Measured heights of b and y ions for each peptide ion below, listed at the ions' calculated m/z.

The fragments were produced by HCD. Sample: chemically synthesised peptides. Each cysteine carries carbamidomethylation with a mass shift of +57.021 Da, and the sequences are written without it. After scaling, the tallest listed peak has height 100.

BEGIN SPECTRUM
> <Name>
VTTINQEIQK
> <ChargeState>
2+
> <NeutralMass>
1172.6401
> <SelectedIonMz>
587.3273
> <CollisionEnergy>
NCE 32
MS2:
'147.113': 18 (y1+)
'201.123': 34 (b2+)
'275.171': 17 (y2+)
'302.171': 6 (b3+)
'380.203': 2 (y6++)
'388.255': 15 (y3+)
'436.745': 4 (y7++)
'487.269': 3 (y8++)
'517.298': 14 (y4+)
'529.298': 4 (b5+)
'537.793': 4 (y9++)
'645.357': 15 (y5+)
'657.357': 1 (b6+)
'759.400': 100 (y6+)
'872.484': 39 (y7+)
'899.483': 1 (b8+)
'973.531': 70 (y8+)
'1074.579': 20 (y9+)
END SPECTRUM

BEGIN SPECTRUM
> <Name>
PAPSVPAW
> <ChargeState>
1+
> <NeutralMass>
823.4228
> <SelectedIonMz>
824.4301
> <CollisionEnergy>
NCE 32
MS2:
'169.097': 54 (b2+)
'205.097': 7 (y1+)
'266.150': 84 (b3+)
'276.134': 14 (y2+)
'353.182': 31 (b4+)
'373.187': 100 (y3+)
'452.250': 27 (b5+)
'472.255': 7 (y4+)
'549.303': 4 (b6+)
'656.340': 14 (y6+)
END SPECTRUM

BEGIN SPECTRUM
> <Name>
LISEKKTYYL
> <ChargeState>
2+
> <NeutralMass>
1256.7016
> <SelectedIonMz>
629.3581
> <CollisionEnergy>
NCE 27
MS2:
'132.102': 5 (y1+)
'227.175': 55 (b2+)
'295.165': 35 (y2+)
'314.207': 5 (b3+)
'516.274': 80 (y8++)
'563.811': 15 (b9++)
'572.816': 55 (y9++)
'687.371': 15 (y5+)
'800.488': 5 (b7+)
'815.466': 20 (y6+)
'944.509': 10 (y7+)
'963.551': 15 (b8+)
'1031.541': 100 (y8+)
END SPECTRUM

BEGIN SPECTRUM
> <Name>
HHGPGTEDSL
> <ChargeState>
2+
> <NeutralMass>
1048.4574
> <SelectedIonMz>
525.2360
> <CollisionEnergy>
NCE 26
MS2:
'110.071': 5 (imm H)
'132.102': 22 (y1+)
'219.134': 46 (y2+)
'275.125': 31 (b2+)
'294.138': 2 (b6++)
'332.147': 9 (b3+)
'334.161': 10 (y3+)
'358.659': 15 (b7++)
'416.173': 76 (b8++)
'459.689': 100 (b9++)
'463.203': 4 (y4+)
'486.221': 8 (b5+)
'587.268': 10 (b6+)
'716.311': 30 (b7+)
'718.325': 8 (y7+)
'775.347': 14 (y8+)
'831.338': 54 (b8+)
'918.370': 27 (b9+)
END SPECTRUM

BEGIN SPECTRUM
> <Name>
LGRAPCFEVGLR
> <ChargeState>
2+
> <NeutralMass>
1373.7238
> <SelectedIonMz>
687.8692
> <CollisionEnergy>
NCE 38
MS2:
'171.113': 15 (b2+)
'175.119': 93 (y1+)
'288.203': 5 (y2+)
'327.214': 39 (b3+)
'345.224': 13 (y3+)
'398.251': 11 (b4+)
'444.293': 49 (y4+)
'466.226': 6 (b8++)
'489.247': 13 (y8++)
'524.766': 5 (y9++)
'655.334': 9 (b6+)
'720.404': 13 (y6+)
'802.403': 8 (b7+)
'880.435': 14 (y7+)
'931.445': 56 (b8+)
'977.487': 100 (y8+)
'1030.514': 9 (b9+)
'1048.524': 41 (y9+)
'1087.535': 27 (b10+)
'1200.619': 10 (b11+)
END SPECTRUM

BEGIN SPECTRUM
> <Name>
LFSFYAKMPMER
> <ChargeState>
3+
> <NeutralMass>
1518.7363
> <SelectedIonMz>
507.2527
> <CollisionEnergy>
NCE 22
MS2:
'175.119': 1 (y1+)
'261.160': 15 (b2+)
'266.631': 3 (y4++)
'348.192': 2 (b3+)
'431.717': 2 (y7++)
'513.249': 8 (y8++)
'532.255': 9 (y4+)
'586.783': 8 (y9++)
'630.299': 100 (y10++)
'663.295': 5 (y5+)
'703.833': 38 (y11++)
'791.390': 3 (y6+)
'862.427': 2 (y7+)
END SPECTRUM

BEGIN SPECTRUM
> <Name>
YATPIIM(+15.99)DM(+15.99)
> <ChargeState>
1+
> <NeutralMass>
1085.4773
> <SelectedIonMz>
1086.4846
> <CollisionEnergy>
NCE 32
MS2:
'166.053': 20 (y1+)
'235.108': 19 (b2+)
'281.080': 57 (y2+)
'336.155': 16 (b3+)
'428.116': 99 (y3+)
'433.208': 10 (b4+)
'541.200': 56 (y4+)
'546.292': 33 (b5+)
'654.284': 8 (y5+)
'659.376': 13 (b6+)
'751.336': 100 (y6+)
'806.412': 5 (b7+)
'852.384': 13 (y7+)
END SPECTRUM